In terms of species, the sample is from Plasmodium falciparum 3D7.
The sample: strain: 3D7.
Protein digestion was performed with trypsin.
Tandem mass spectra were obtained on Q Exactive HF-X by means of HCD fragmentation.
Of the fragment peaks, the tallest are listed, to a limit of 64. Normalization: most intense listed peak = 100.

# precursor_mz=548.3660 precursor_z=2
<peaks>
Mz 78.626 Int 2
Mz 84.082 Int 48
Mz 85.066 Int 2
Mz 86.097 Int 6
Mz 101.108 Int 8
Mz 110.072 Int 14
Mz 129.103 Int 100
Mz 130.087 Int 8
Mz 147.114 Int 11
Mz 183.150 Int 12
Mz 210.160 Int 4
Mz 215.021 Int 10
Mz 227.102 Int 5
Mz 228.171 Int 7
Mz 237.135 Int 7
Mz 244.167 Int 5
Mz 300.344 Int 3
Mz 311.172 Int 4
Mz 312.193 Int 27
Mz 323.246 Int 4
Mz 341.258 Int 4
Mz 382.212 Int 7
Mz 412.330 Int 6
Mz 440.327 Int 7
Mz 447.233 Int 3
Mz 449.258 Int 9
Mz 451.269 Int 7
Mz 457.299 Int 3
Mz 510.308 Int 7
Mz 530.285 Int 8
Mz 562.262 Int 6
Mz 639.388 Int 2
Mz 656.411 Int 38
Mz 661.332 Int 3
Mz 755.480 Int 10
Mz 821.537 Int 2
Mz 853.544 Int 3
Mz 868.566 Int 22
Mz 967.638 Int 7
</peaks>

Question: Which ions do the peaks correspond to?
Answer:
y1+	147.11
y6+	656.41
y7+	755.48
y8+	868.57
y9+	967.64
b2+	228.17
b3+	341.26
b4+	440.33
b8+	821.54
y1-H2O+	129.10
y1-NH3+	130.09
y6-NH3+	639.39
b2-H2O+	210.16
b3-H2O+	323.25
a1+	101.11
a4+	412.33
int PVN	311.17
int PVNA	382.21
int PVNAK	510.31
Imm-K-NH3	84.08
Imm-L/I	86.10

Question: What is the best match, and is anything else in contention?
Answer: KVLVPVNAKK
ID confidence: very strong

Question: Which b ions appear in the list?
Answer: b2, b3, b4 and b8.

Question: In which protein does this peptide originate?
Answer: 60S ribosomal protein L6, putative (PF3D7_1338200, A0A5K1K8V8), residues 18 to 27.